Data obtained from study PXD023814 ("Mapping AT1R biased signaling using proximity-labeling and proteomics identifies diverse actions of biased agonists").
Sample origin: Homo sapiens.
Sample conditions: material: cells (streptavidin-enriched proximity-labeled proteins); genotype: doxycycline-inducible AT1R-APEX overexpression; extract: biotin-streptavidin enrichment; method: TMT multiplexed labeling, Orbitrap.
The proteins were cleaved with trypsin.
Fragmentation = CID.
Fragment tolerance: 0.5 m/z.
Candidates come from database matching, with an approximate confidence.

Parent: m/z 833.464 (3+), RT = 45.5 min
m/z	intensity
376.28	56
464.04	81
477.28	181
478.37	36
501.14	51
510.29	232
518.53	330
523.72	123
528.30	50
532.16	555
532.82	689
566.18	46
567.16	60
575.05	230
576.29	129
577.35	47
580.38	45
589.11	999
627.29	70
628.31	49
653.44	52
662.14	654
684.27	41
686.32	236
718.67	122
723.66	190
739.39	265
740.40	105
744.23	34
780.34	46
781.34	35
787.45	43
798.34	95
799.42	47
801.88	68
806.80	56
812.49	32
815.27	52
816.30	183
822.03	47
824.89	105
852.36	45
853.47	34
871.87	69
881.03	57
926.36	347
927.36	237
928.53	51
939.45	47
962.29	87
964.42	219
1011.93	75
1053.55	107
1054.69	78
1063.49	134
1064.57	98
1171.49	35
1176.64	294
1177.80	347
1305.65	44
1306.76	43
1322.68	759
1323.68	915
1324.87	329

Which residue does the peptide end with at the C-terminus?
Lysine [K].

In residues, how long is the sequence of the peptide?
Number of residues: 20.

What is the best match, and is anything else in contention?
- [TMT6plex]-IAGGVGNQHIPGDNSIYVTK[TMT6plex], probability 0.99

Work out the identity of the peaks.
ion	m/z
y1	376.28
y2	477.28
y2+i	478.37
b4-H2O	510.29
b4	528.30
b9^2	532.16
y3	576.29
y3+i	577.35
b10^2	589.11
b5	627.29
y10^2	662.14
b6	684.27
y11^2	718.67
b13^2	723.66
y4	739.39
y4+i	740.40
b7	798.34
b7+i	799.42
y5	852.36
b8	926.36
b8+i	927.36
y6	939.45
b17^2	962.29
y7	1053.55
y7+i	1054.69
b9	1063.49
b9+i	1064.57
b10	1176.64
y10-NH3	1305.65
y10-NH3+i	1306.76
y10	1322.68

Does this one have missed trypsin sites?
No site was missed.

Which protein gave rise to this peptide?
Disks large homolog 2 (DLG2, Q15700), residues 207 to 226 (not unique: other genes encoding it, 2).

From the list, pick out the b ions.
b4, b5, b6, b7, b8, b9, b10, b13 and b17.